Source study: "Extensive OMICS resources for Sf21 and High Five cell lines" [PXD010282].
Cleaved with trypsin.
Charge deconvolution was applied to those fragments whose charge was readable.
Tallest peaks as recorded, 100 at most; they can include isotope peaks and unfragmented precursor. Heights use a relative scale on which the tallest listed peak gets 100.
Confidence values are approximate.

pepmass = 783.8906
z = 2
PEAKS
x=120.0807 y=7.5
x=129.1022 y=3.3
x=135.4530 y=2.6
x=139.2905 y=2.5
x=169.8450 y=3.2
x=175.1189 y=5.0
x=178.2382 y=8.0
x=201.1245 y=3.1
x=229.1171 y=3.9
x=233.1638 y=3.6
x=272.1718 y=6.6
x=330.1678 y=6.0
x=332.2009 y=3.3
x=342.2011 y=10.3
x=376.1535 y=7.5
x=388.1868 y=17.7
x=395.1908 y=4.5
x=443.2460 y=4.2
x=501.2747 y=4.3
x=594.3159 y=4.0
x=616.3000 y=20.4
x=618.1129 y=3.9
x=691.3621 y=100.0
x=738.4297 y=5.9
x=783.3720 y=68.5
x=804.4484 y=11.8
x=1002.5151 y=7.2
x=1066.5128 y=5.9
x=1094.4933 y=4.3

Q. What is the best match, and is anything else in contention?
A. [Gln->pyro-Glu]-QYLLDM[Oxidation]IPGQHPR - 99%

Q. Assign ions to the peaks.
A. 175.1189 [y1], 201.1245 [internal-LD-CO], 229.1171 [internal-LD], 272.1718 [y2], 342.2011 [internal-LLD], 376.1535 [internal-LDM[Oxidation]], 388.1868 [b3], 501.2747 [b4], 594.3159 [y5], 616.3000 [b5], 691.3621 [y6], 804.4484 [y7], 1002.5151 [y9-CH4SO], 1066.5128 [y9]

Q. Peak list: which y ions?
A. y1, y2, y5, y6, y7 and y9.

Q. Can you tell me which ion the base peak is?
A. That peak, m/z 691.3621, is y6: the last 6 residues (PGQHPR), charge 1+.

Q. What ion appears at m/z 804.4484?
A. The ion y7 gives the peak at m/z 804.4484; it corresponds to the last 7 residues (IPGQHPR), charge 1+.

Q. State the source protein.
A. Transcriptional repressor p66-alpha-like (LOC113506359, A0A7E5WXV9, Trichoplusia ni), residues 668 to 680 (not unique: other genes encoding it, 1).